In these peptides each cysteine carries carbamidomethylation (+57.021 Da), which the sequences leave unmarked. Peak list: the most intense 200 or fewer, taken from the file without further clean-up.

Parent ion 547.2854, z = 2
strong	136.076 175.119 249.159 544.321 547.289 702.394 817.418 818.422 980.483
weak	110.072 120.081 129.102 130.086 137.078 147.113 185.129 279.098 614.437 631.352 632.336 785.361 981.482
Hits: {"LYDASANALR": "high, 99%"}
Monoisotopic mass: 1092.5564 Da | Error: -0.1 ppm | Share of listed intensity explained: 89% | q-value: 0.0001 | Precursor neutral mass: 1092.556 Da | Residues the ladder does not order: A6-L9
Marked peaks:
y1: 175.119
y5: 544.321
y6: 631.352
y7: 702.394
y8: 817.418
y9: 980.483
a2: 249.159
prec(2+): 547.289
internal-AL: 185.129
internal-YD: 279.098
imm. Y: 136.076
imm. Y iso1: 137.078
y8 iso1: 818.422
y9 iso1: 981.482

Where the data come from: Organism: Solanum lycopersicum. Recorded for this sample: strain: Micro-Tom; material: stamens from 10 mm floral buds. The proteins had been digested by trypsin. Spectrometer: Q Exactive.